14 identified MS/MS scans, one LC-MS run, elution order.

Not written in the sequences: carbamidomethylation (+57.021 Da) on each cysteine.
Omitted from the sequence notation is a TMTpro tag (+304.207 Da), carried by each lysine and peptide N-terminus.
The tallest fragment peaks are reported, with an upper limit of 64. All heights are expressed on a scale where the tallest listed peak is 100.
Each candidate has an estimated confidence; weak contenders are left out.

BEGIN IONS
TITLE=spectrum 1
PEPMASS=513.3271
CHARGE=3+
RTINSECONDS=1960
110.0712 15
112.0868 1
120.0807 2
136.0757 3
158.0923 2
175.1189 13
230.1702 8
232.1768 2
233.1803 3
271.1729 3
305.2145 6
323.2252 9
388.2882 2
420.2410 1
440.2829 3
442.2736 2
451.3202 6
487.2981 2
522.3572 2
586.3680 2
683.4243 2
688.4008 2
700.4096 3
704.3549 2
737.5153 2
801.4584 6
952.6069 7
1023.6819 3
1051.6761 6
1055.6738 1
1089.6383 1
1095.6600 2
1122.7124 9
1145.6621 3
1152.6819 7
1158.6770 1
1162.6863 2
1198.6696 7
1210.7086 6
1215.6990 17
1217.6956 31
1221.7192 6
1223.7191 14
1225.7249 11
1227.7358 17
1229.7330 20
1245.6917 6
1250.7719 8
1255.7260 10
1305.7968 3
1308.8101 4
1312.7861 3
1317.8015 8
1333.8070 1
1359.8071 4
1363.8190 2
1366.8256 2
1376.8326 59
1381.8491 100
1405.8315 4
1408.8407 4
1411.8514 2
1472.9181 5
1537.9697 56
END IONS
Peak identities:
- 175.1189: y1
- 487.2981: y4
- 586.3680: y5
- 700.4096: y6
- 801.4584: y7
- 737.5153: b1
- 952.6069: b3
- 1051.6761: b4
- 1122.7124: b5
- 1250.7719: b6
- 158.0923: y1-NH3
- 271.1729: y2-NH3
- 1023.6819: a4
- 1537.9697: parent
- 112.0868: Imm-R-NH3
- 305.2145: intact tag
Suggested sequence: KTNVAQIR (good)

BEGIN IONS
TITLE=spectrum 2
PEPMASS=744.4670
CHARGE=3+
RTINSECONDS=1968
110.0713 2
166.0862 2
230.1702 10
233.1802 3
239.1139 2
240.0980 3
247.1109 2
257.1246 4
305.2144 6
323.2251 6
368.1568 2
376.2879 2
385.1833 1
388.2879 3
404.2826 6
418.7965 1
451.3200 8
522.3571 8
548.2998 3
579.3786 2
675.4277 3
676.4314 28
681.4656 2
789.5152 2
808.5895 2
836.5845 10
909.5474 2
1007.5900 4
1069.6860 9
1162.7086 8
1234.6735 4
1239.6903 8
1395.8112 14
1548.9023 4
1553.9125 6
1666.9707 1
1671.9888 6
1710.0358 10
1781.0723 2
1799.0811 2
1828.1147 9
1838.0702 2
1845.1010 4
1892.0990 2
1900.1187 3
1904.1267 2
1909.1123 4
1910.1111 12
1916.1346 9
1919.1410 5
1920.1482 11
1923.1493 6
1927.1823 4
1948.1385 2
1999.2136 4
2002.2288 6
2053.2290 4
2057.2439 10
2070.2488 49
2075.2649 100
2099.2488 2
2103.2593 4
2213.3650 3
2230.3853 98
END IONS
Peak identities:
- 451.3200: y1
- 522.3571: y2
- 1069.6860: y4
- 1395.8112: y7
- 1828.1147: y8
- 404.2826: b1
- 836.5845: b2
- 418.7965: b2(2+)
- 1162.7086: b5
- 1710.0358: b7
- 1781.0723: b8
- 376.2879: a1
- 808.5895: a2
- 305.2144: intact tag
Suggested sequence: VKPNDKDAK (firm)

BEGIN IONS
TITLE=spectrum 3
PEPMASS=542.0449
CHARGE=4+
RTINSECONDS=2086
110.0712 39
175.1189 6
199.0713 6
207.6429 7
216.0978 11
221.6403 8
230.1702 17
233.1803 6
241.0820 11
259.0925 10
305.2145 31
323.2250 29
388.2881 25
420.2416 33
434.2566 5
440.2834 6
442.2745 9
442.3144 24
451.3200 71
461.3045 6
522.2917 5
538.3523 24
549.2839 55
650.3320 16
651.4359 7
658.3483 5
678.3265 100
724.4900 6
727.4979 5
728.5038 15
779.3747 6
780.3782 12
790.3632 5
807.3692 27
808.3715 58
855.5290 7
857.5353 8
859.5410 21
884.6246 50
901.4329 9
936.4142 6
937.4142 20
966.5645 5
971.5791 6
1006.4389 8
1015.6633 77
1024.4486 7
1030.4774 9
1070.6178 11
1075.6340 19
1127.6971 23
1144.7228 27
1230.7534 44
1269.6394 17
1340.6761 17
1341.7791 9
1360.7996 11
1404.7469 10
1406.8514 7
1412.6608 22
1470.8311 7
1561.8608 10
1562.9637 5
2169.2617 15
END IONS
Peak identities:
- 451.3200: y1
- 442.3144: y2(2+)
- 420.2416: b1
- 549.2839: b2
- 678.3265: b3
- 807.3692: b4
- 936.4142: b5
- 1341.7791: y6-NH3
- 650.3320: a3
- 779.3747: a4
- 305.2145: intact tag
Suggested sequence: DEEEESQMKK (firm)

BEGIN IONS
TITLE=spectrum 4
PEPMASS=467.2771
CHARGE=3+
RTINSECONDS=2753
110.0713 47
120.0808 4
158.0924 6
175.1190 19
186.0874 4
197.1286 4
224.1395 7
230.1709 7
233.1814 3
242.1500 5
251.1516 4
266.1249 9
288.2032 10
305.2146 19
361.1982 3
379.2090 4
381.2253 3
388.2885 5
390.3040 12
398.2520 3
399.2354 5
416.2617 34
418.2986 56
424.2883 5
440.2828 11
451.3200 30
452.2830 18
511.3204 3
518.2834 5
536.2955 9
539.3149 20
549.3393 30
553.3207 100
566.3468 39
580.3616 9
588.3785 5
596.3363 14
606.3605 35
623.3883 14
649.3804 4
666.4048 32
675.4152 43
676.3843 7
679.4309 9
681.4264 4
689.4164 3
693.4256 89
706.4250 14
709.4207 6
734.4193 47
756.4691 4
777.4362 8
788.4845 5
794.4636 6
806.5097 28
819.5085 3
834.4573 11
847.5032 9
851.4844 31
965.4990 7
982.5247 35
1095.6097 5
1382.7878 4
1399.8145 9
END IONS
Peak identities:
- 175.1190: y1
- 288.2032: y2
- 416.2617: y3
- 553.3207: y4
- 666.4048: y5
- 794.4636: y6
- 851.4844: y7
- 982.5247: y8
- 418.2986: b1
- 549.3393: b2
- 606.3605: b3
- 734.4193: b4
- 847.5032: b5
- 158.0924: y1-NH3
- 398.2520: y3-H2O
- 399.2354: y3-NH3
- 536.2955: y4-NH3
- 649.3804: y5-NH3
- 777.4362: y6-NH3
- 834.4573: y7-NH3
- 965.4990: y8-NH3
- 390.3040: a1
- 706.4250: a4
- 819.5085: a5
- 1399.8145: parent
- 186.0874: int. GQ
- 242.1500: int. QI
- 251.1516: int. IH
- 266.1249: int. HQ
- 379.2090: int. QIH
- 110.0713: Imm-H
- 305.2146: intact tag
Suggested sequence: LMGQIHQLR (firm)

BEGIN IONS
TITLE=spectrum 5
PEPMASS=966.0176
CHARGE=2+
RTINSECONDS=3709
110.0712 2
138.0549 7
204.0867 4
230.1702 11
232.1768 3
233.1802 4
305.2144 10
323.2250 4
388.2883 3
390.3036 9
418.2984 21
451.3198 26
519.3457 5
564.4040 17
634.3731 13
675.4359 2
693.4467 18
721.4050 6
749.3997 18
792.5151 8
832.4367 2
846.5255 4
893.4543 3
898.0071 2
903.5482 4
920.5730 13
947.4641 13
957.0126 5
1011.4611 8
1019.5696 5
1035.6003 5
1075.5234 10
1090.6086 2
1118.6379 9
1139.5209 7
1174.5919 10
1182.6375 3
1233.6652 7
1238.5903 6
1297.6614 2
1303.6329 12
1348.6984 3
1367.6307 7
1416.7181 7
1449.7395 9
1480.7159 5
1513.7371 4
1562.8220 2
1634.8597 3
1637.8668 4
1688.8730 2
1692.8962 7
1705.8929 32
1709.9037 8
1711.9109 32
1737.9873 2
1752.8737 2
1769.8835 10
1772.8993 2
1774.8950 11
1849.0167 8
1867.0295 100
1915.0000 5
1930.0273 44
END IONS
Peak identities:
- 451.3198: y1
- 564.4040: y2
- 693.4467: y3
- 792.5151: y4
- 920.5730: y5
- 1035.6003: y6
- 1182.6375: y7
- 1297.6614: y8
- 1513.7371: y10
- 418.2984: b1
- 519.3457: b2
- 634.3731: b3
- 749.3997: b4
- 1011.4611: b6
- 1139.5209: b7
- 1238.5903: b8
- 1367.6307: b9
- 1480.7159: b10
- 675.4359: y3-H2O
- 903.5482: y5-NH3
- 1118.6379: y7-CH4SO
- 1233.6652: y8-CH4SO
- 1348.6984: y9-CH4SO
- 1449.7395: y10-CH4SO
- 832.4367: b5-CH4SO
- 947.4641: b6-CH4SO
- 1075.5234: b7-CH4SO
- 1174.5919: b8-CH4SO
- 1303.6329: b9-CH4SO
- 1416.7181: b10-CH4SO
- 390.3036: a1
- 721.4050: a4
- 957.0126: parent-H2O(2+)
- 305.2144: intact tag
Suggested sequence: ITDDM(ox)DQVELK (firm)

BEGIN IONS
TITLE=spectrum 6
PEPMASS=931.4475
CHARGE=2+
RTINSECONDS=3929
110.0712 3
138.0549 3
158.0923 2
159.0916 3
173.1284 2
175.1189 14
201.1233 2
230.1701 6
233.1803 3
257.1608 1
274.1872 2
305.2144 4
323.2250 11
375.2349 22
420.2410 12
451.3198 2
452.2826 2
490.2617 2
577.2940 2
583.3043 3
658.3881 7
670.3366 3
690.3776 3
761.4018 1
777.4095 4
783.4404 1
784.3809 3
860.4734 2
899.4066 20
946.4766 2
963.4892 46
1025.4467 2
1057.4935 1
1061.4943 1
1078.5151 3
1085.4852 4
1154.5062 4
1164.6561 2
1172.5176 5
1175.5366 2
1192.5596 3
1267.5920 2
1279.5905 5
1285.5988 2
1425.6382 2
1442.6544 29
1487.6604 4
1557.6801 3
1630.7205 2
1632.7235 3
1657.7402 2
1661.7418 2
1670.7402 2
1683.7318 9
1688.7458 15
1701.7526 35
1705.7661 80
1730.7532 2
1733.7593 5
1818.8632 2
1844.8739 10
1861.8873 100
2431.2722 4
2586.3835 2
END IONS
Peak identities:
- 175.1189: y1
- 274.1872: y2
- 375.2349: y3
- 490.2617: y4
- 577.2940: y5
- 690.3776: y6
- 777.4095: y7
- 963.4892: y8
- 1078.5151: y9
- 1192.5596: y10
- 1279.5905: y11
- 1442.6544: y12
- 420.2410: b1
- 583.3043: b2
- 670.3366: b3
- 784.3809: b4
- 899.4066: b5
- 1085.4852: b6
- 1172.5176: b7
- 1285.5988: b8
- 1487.6604: b10
- 158.0923: y1-NH3
- 257.1608: y2-NH3
- 1061.4943: y9-NH3
- 1175.5366: y10-NH3
- 1425.6382: y12-NH3
- 1154.5062: b7-H2O
- 1267.5920: b8-H2O
- 1670.7402: b12-NH3
- 1057.4935: a6
- 1861.8873: parent
- 159.0916: Imm-W
- 305.2144: intact tag
Suggested sequence: DYSNDWSLSDTVR (firm)

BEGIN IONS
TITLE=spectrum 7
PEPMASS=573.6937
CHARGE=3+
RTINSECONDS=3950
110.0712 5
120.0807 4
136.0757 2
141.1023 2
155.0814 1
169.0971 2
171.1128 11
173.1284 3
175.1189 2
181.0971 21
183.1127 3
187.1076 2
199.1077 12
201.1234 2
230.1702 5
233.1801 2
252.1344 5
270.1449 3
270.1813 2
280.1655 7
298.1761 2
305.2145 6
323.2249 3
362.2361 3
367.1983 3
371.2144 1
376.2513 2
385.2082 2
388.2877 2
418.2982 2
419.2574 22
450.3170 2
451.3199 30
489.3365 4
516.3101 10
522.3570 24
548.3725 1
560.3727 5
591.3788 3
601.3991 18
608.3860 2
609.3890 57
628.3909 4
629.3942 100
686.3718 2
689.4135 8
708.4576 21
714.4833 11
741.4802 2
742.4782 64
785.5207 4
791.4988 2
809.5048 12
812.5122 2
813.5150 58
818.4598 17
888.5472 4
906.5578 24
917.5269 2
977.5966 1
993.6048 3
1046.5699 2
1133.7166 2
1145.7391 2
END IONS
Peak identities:
- 451.3199: y1
- 522.3570: y2
- 609.3890: y3
- 708.4576: y4
- 809.5048: y5
- 906.5578: y6
- 977.5966: y7
- 362.2361: b1
- 419.2574: b2
- 516.3101: b3
- 629.3942: b4
- 742.4782: b5
- 813.5150: b6
- 591.3788: y3-H2O
- 791.4988: y5-H2O
- 888.5472: y6-H2O
- 993.6048: b8-H2O
- 601.3991: a4
- 714.4833: a5
- 785.5207: a6
- 141.1023: int. AP-CO
- 155.0814: int. GP
- 169.0971: int. AP
- 171.1128: int. PT-CO
- 173.1284: int. TV-CO
- 181.0971: int. PT-H2O
- 183.1127: int. TV-H2O
- 187.1076: int. VS
- 199.1077: int. PT
- 201.1234: int. TV
- 252.1344: int. APT-H2O
- 270.1449: int. APT
- 280.1655: int. PTV-H2O
- 298.1761: int. PTV
- 385.2082: int. PTVS
- 305.2145: intact tag
Suggested sequence: GGPLLAPTVSAK (firm)

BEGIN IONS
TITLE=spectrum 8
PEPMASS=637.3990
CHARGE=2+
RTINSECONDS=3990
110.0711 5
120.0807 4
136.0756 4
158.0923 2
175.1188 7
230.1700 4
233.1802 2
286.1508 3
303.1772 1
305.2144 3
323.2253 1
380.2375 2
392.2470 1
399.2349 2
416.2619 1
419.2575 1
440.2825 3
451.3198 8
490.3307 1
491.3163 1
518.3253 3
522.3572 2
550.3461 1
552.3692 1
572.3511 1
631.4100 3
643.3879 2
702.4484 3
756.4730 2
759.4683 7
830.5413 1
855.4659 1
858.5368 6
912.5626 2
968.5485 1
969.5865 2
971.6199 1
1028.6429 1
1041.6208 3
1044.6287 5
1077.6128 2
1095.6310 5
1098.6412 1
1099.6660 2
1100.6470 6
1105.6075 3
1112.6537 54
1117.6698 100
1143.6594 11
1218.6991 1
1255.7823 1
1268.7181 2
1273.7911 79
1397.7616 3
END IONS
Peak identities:
- 175.1188: y1
- 303.1772: y3
- 416.2619: y4
- 572.3511: y6
- 643.3879: y7
- 756.4730: y8
- 912.5626: y10
- 419.2575: b2
- 518.3253: b3
- 631.4100: b4
- 702.4484: b5
- 759.4683: b6
- 858.5368: b7
- 971.6199: b8
- 1028.6429: b9
- 158.0923: y1-NH3
- 286.1508: y3-NH3
- 399.2349: y4-NH3
- 490.3307: a3
- 830.5413: a7
- 1273.7911: parent
- 305.2144: intact tag
Suggested sequence: GGVLAGVIGAR (good)

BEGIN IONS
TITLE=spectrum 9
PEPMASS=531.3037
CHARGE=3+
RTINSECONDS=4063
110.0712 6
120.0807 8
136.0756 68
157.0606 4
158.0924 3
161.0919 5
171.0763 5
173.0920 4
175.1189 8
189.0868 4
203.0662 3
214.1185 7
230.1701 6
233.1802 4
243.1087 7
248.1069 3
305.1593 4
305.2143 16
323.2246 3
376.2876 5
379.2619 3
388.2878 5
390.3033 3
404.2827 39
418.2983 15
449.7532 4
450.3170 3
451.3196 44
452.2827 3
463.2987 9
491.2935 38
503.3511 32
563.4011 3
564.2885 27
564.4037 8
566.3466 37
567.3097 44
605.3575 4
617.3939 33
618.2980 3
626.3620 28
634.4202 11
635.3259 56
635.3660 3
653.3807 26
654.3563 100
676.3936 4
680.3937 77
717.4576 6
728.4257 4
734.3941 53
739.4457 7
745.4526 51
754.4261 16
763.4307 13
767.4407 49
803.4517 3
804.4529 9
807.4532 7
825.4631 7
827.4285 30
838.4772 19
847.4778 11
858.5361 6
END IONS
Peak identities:
- 451.3196: y1
- 566.3466: y2
- 653.3807: y3
- 754.4261: y4
- 825.4631: y5
- 491.2935: b1
- 654.3563: b2
- 767.4407: b3
- 838.4772: b4
- 635.3660: y3-H2O
- 807.4532: y5-H2O
- 463.2987: a1
- 626.3620: a2
- 739.4457: a3
- 161.0919: int. TS-CO
- 171.0763: int. TS-H2O
- 173.0920: int. AT
- 189.0868: int. TS
- 203.0662: int. SD
- 136.0756: Imm-Y
- 305.2143: intact tag
Suggested sequence: WYLATSDK (firm)

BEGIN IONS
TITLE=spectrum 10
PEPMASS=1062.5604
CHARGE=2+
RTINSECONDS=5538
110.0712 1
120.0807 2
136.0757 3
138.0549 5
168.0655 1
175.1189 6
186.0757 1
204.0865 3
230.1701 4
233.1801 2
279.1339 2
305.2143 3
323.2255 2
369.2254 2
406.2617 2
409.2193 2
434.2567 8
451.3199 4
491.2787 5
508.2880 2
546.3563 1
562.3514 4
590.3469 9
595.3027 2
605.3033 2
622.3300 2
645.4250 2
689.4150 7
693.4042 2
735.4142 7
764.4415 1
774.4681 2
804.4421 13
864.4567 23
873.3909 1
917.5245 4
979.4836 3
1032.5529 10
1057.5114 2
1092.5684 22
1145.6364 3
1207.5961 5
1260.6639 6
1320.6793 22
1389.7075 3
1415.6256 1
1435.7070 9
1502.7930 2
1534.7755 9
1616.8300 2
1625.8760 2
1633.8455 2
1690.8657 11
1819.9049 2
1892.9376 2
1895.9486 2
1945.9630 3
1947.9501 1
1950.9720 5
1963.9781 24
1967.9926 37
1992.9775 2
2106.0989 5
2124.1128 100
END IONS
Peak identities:
- 175.1189: y1
- 409.2193: y3
- 508.2880: y4
- 622.3300: y5
- 735.4142: y6
- 864.4567: y7
- 979.4836: y8
- 1092.5684: y9
- 1207.5961: y10
- 1320.6793: y11
- 1435.7070: y12
- 1534.7755: y13
- 1633.8455: y14
- 1690.8657: y15
- 434.2567: b1
- 491.2787: b2
- 590.3469: b3
- 689.4150: b4
- 804.4421: b5
- 917.5245: b6
- 1032.5529: b7
- 1145.6364: b8
- 1260.6639: b9
- 1389.7075: b10
- 1502.7930: b11
- 1616.8300: b12
- 605.3033: y5-NH3
- 406.2617: a1
- 562.3514: a3
- 2124.1128: parent
- 136.0757: Imm-Y
- 305.2143: intact tag
Suggested sequence: EGVVDLDLDELNVYAR (firm)

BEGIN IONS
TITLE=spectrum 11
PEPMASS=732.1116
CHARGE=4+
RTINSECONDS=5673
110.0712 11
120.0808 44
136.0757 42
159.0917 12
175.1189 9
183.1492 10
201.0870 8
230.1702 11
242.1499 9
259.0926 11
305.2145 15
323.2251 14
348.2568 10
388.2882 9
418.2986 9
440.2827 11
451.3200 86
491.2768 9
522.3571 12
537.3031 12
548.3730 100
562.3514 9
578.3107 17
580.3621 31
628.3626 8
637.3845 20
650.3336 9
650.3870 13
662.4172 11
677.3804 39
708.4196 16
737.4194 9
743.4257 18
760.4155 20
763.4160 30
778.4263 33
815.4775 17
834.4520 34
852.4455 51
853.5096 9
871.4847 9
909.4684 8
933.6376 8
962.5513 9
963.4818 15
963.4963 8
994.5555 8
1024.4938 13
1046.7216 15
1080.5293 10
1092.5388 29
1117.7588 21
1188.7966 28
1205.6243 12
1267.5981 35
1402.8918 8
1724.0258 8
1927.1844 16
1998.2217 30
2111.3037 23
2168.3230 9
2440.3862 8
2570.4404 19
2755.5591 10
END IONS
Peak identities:
- 451.3200: y1
- 580.3621: y2
- 743.4257: y3
- 537.3031: b2
- 650.3870: b3
- 737.4194: b4
- 852.4455: b5
- 562.3514: y2-H2O
- 136.0757: Imm-Y
- 305.2145: intact tag
Suggested sequence: MTLSDPSELDELMSEEAYEK (good)

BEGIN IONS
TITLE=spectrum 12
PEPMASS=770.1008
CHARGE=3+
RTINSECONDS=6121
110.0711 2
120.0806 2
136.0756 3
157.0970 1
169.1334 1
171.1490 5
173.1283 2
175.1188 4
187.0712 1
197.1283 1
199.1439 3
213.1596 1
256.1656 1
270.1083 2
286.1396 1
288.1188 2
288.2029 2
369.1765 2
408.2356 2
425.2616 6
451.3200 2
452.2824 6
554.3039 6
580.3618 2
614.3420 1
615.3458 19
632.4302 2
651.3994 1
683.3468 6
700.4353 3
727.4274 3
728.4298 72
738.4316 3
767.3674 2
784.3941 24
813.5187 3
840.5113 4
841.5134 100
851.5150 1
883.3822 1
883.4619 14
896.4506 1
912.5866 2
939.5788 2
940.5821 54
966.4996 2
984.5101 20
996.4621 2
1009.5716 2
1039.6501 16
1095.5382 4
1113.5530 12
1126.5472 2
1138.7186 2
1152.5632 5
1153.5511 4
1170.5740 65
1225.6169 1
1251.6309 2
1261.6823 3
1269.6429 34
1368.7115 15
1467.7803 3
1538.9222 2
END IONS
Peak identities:
- 175.1188: y1
- 288.2029: y2
- 425.2616: y3
- 554.3039: y4
- 683.3468: y5
- 784.3941: y6
- 883.4619: y7
- 984.5101: y8
- 1113.5530: y9
- 1170.5740: y10
- 1269.6429: y11
- 1368.7115: y12
- 1467.7803: y13
- 452.2824: b1
- 615.3458: b2
- 728.4298: b3
- 841.5134: b4
- 940.5821: b5
- 1039.6501: b6
- 1138.7186: b7
- 408.2356: y3-NH3
- 767.3674: y6-NH3
- 966.4996: y8-H2O
- 1095.5382: y9-H2O
- 1152.5632: y10-H2O
- 1153.5511: y10-NH3
- 1251.6309: y11-H2O
- 700.4353: a3
- 813.5187: a4
- 912.5866: a5
- 157.0970: int. VG
- 171.1490: int. VV-CO
- 187.0712: int. GE
- 199.1439: int. VV
- 213.1596: int. LV
- 256.1656: int. VVG
- 270.1083: int. GET-H2O
- 286.1396: int. VGE
- 288.1188: int. GET
- 110.0711: Imm-H
- 120.0806: Imm-F
- 136.0756: Imm-Y
Suggested sequence: FYLLVVVGETVTEEHLR (firm)

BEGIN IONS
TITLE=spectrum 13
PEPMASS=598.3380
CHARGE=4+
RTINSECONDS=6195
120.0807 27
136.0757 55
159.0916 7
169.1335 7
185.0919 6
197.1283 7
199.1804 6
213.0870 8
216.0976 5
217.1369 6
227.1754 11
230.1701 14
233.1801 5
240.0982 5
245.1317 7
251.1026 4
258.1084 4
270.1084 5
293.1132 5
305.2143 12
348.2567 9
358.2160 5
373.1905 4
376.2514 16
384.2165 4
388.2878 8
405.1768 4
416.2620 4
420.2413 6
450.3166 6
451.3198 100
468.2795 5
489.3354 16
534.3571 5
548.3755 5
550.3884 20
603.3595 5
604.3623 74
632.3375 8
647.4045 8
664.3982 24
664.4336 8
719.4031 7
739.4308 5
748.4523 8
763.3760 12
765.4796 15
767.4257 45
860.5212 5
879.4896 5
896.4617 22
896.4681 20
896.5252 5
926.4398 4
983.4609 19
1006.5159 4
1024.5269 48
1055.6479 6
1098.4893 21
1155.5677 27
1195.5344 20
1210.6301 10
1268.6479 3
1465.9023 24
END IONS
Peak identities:
- 451.3198: y1
- 550.3884: y2
- 664.4336: y3
- 765.4796: y4
- 896.5252: y5
- 376.2514: b1
- 489.3354: b2
- 604.3623: b3
- 767.4257: b4
- 896.4681: b5
- 1024.5269: b6
- 1155.5677: b7
- 1268.6479: b8
- 647.4045: y3-NH3
- 748.4523: y4-NH3
- 879.4896: y5-NH3
- 739.4308: y10-NH3(2+)
- 1006.5159: b6-H2O
- 348.2567: a1
- 199.1804: int. LL-CO
- 216.0976: int. TN
- 217.1369: int. ML-CO
- 227.1754: int. LL
- 240.0982: int. EQ-H2O
- 245.1317: int. ML
- 258.1084: int. EQ
- 293.1132: int. YE
- 358.2160: int. MLL
- 373.1905: int. QML
- 136.0757: Imm-Y
- 305.2143: intact tag
Suggested sequence: AIDYEQMLLLMTNVK (firm)

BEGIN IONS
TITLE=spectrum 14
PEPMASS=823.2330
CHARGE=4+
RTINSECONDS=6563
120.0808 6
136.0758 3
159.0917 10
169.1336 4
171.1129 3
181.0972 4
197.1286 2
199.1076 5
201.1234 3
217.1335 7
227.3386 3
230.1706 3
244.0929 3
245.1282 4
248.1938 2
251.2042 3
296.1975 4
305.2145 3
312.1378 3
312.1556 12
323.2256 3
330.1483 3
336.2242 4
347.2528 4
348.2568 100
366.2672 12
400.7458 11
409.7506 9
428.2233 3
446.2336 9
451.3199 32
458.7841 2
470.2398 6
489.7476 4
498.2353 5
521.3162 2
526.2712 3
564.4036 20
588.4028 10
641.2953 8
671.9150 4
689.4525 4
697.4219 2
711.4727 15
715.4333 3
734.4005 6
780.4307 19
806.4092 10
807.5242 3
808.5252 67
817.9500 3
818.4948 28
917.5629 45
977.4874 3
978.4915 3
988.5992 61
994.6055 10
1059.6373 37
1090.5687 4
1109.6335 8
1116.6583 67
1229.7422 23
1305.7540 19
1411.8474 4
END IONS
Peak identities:
- 451.3199: y1
- 564.4036: y2
- 711.4727: y3
- 808.5252: y4
- 994.6055: y5
- 1109.6335: y6
- 1305.7540: y8
- 817.9500: y11(2+)
- 588.4028: b3
- 689.4525: b4
- 818.4948: b5
- 917.5629: b6
- 988.5992: b7
- 1059.6373: b8
- 1116.6583: b9
- 1229.7422: b10
- 1411.8474: b12-H2O
- 348.2568: a1
- 169.1336: int. PV-CO
- 171.1129: int. VA
- 181.0972: int. PT-H2O
- 197.1286: int. PV
- 199.1076: int. PT
- 201.1234: int. VT
- 217.1335: int. PF-CO
- 245.1282: int. PF
- 312.1378: int. PTM-H2O
- 312.1556: int. PVD
- 330.1483: int. PTM
- 498.2353: int. PVDW
- 526.2712: int. PTMPV
- 641.2953: int. PTMPVD
- 120.0808: Imm-F
- 159.0917: Imm-W
- 305.2145: intact tag
Suggested sequence: ALVTEVAAGLLSLLPTMPVDWPFLK (firm)

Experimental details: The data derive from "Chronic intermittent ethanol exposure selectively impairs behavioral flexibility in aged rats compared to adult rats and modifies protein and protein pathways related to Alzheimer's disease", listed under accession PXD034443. The sample was sourced from Rattus norvegicus. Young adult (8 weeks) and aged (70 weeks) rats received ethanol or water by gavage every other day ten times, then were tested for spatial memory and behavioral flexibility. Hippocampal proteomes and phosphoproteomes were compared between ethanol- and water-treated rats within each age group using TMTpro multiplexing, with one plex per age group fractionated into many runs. Sample conditions: material: hippocampus; time: young adult (8 weeks old at start); tmt mix: ethanol gavage and water gavage rats; fraction: 15. For digestion, trypsin was used. Acquisition was done on Q Exactive HF.